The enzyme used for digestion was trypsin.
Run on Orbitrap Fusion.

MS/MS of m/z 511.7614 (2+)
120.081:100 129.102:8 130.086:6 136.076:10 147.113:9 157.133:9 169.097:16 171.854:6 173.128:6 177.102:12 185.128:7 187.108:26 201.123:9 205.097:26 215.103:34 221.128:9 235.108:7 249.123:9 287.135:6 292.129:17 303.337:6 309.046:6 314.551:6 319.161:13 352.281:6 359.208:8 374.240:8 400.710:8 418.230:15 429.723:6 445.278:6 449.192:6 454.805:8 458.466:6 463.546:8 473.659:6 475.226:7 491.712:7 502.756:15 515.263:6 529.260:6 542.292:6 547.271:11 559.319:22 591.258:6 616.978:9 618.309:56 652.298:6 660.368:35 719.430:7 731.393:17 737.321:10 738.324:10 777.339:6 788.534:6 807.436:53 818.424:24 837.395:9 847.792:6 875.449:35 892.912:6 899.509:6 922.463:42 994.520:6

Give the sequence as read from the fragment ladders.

Precursor (2+) at m/z 511.7614: neutral mass 1021.508 Da.

y ladder from the C-terminus, baseline water + proton = 19.018:
y1 147.113: +128.095 = K
y3 319.161: +172.048 = tentatively D + G, order unknown
y4 418.230: +99.069 = V
y5 547.271: +129.041 = E
y6 618.309: +71.038 = A
y7 731.393: +113.084 = L/I
y8 818.424: +87.031 = S
y9 875.449: +57.025 = G
Mass difference, last y ion to MH+: 147.07 = F

Take a proton (1.007) as the start and read the b series from the N-terminus:
b2 205.097: +204.090 = tentatively F + G, order unknown
b3 292.129: +87.032 = S

Reading, N- to C-terminus: FGSLAEV[gap 172.048]K (unresolved stretches are given as masses). Any L could be I.

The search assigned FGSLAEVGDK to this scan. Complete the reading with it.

172.048 Da is GD, whose residues add up to 172.048.
The whole peptide comes to 1021.508 Da, against 1021.508 measured.

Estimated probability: 99%
Ion assignments: immonium F (120.081) | y1-H2O (129.102) | y1-NH3 (130.086) | y1 (147.113) | LA-CO internal (157.133) | SL-CO internal (173.128) | a2 (177.102) | LA internal (185.128) | SL internal (201.123) | b2 (205.097) | b3 (292.129) | y3 (319.161) | y8-H2O^2+ (400.710) | y4 (418.230) | parent-H2O^2+ (502.756) | y5-H2O (529.260) | y5 (547.271) | y6 (618.309) | y7 (731.393) | y8 (818.424) | y9 (875.449)